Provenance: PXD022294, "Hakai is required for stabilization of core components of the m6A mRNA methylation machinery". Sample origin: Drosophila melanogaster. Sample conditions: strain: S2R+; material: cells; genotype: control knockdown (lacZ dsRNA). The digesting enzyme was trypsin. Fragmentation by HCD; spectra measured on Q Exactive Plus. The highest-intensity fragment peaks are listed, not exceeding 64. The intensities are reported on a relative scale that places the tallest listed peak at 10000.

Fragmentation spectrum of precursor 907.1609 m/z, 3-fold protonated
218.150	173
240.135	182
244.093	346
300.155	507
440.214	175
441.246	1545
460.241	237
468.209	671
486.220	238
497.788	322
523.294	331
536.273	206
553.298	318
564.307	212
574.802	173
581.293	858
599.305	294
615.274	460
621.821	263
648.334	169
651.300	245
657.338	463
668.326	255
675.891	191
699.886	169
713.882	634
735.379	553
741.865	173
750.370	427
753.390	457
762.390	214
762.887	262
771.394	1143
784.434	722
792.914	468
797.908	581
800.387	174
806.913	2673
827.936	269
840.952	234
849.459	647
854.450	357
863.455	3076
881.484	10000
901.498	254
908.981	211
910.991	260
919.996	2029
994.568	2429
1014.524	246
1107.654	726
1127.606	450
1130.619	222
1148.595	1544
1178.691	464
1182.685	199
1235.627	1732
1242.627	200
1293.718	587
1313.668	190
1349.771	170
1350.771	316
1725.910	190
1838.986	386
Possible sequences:
1. KEGNADGKTLIDALDAILPPARPTDK, 99%
PTMs: none | Formula: C118H199N33O40 | Theoretical neutral mass: 2718.4552 Da | Bond coverage: 13 of 25 | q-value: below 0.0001 | Protein: Elongation factor 1-alpha 1 (eEF1alpha1, P08736) | Organism: Drosophila melanogaster | Observed mass: 2718.461 Da | Order not shown by the fragments: K1-D6, G7-K8, T9-L10, P20-R22, P23-K26
Ions assigned:
b2-H2O: 240.135
internal ADG: 244.093
internal IDA: 300.155
y8++: 441.246
y4: 460.241
y9++: 497.788
b11++: 564.307
b6: 615.274
b12++: 621.821
b13-H2O++: 648.334
b13++: 657.338
b14++: 713.882
b15-H2O++: 762.390
b15-NH3++: 762.887
b15++: 771.394
y7: 784.434
b16-H2O++: 797.908
b8: 800.387
b16++: 806.913
b17-H2O++: 854.450
b17++: 863.455
y8: 881.484
b18-H2O++: 910.991
b18++: 919.996
y9: 994.568
b10: 1014.524
y10: 1107.654
b11: 1127.606
b22++: 1130.619
y11: 1178.691
b12: 1242.627
y12: 1293.718
b13: 1313.668
b17: 1725.910
b18: 1838.986